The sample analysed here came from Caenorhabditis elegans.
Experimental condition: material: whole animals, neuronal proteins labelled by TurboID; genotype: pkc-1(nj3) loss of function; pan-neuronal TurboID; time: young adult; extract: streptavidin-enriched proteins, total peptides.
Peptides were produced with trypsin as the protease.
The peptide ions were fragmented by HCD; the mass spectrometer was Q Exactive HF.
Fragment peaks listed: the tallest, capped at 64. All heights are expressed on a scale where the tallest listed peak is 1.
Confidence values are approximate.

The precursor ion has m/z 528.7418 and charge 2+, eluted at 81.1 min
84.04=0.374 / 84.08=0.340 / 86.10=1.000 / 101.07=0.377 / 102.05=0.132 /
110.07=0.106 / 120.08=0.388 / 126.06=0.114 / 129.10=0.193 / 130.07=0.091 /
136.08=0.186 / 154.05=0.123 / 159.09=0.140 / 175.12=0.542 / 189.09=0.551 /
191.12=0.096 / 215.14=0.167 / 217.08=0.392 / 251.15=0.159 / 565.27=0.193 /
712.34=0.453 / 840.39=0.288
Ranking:
#1 SEQFNFER (near certain)
Modified residues: none; Molecular formula: C46H65N13O16; Theoretical neutral mass: 1055.4672 Da; Error: +1.7 ppm; Share of listed intensity explained: 58%; Cleavages seen: 4 of 7; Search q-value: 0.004; Protein match: Kinesin-like protein unc-104 (unc-104, P23678); Residues: 1000-1007; Measured neutral mass: 1055.469 Da
Peaks accounted for: E-H2O immonium = 84.04 | Q immonium = 101.07 | E immonium = 102.05 | F immonium = 120.08 | y1 = 175.12 | a2 = 189.09 | b2 = 217.08 | y4 = 565.27 | y5 = 712.34 | y6 = 840.39